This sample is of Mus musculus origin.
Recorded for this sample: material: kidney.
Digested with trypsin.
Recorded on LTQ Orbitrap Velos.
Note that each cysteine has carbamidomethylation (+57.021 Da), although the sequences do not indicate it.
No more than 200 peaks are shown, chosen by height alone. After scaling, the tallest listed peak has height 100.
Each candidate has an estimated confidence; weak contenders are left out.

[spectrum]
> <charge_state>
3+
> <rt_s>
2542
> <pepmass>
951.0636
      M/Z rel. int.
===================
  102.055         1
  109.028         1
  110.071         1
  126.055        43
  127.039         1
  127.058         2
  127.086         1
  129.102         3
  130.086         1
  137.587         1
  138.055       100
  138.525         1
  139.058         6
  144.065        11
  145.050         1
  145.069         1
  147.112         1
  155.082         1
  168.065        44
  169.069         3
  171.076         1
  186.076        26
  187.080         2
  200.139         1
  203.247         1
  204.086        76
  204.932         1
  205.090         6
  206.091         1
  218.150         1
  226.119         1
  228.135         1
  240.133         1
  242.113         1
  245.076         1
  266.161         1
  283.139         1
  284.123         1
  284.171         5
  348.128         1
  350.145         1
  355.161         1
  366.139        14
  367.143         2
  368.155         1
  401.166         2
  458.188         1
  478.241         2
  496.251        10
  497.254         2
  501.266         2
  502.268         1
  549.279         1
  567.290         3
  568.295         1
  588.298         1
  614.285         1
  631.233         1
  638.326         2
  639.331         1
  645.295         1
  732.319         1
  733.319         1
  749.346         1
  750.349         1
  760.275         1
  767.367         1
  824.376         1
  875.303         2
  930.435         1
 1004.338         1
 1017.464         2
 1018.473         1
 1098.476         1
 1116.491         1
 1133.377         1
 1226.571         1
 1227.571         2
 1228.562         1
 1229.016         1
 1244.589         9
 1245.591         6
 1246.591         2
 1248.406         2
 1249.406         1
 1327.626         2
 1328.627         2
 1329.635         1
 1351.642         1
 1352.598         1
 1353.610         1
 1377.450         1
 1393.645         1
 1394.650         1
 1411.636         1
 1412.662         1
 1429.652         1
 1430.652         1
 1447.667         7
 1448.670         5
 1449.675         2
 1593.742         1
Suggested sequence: NLSYEAAPDHK carrying about 1607 Da of N-glycan of unsettled composition
Confidence: highly likely, 90%
Neutral mass: 2850.169 Da
Peak labels: 102.055 immonium E, 129.102 y1-H2O, 138.055 oxonium HexNAc fragment, 139.058 oxonium HexNAc fragment 13C, 144.065 oxonium HexNAc fragment, 145.069 oxonium HexNAc fragment 13C, 168.065 oxonium HexNAc-2H2O, 169.069 oxonium HexNAc-2H2O 13C, 186.076 oxonium HexNAc-H2O, 187.080 oxonium HexNAc-H2O 13C, 204.086 oxonium HexNAc, 205.090 oxonium HexNAc 13C, 206.091 oxonium HexNAc 13C2, 240.133 int AAP, 266.161 y2-H2O, 284.123 int APD, 284.171 y2, 350.145 int PDH, 355.161 int AAPD, 366.139 oxonium HexHexNAc, 367.143 oxonium HexHexNAc 13C, 478.241 y4-H2O, 496.251 y4, 497.254 y4 13C, 567.290 y5, 568.295 y5 13C, 638.326 y6, 639.331 y6 13C, 749.346 b7, 750.349 b7 13C, 767.367 y7, 1017.464 y9, 1018.473 y9 13C, 1244.589 Y0, 1245.591 Y0 13C, 1246.591 Y0 13C2, 1447.667 Y1, 1448.670 Y1 13C, 1449.675 Y1 13C2